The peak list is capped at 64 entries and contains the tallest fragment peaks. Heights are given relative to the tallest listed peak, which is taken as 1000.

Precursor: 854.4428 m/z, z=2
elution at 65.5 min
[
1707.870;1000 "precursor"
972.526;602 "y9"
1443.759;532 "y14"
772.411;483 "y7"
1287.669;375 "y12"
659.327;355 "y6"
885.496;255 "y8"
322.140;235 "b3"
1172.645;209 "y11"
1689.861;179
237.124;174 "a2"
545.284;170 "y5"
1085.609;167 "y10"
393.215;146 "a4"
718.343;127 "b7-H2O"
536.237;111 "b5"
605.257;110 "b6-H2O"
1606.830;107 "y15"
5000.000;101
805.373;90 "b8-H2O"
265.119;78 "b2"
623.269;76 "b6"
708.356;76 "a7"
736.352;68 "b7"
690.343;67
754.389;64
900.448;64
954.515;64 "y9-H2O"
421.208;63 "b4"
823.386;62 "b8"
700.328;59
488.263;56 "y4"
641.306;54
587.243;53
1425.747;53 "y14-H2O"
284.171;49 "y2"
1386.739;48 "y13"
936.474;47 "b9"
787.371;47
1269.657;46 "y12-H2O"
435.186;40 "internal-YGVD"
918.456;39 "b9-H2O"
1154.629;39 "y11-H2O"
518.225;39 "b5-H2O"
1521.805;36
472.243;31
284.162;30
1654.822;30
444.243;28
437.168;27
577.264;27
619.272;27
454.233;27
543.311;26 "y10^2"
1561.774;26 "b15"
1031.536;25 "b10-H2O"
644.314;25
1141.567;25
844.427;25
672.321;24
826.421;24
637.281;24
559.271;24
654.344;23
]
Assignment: TYGVDSLSILNGGFHK, 0.99
PTMs: none | Calculated mass: 1706.8628 Da | Mass error: +4.8 ppm | Share of listed intensity explained: 85% | Backbone bonds with an ion: 14 of 15 | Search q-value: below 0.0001 | Order not shown by the fragments: G13-F14

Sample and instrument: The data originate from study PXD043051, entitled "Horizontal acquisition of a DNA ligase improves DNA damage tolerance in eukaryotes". organism=Adineta vaga. Recorded for this sample: material: whole animal soluble protein extract. Peptides were produced with trypsin as the protease. The mass spectrometer was timsTOF Pro.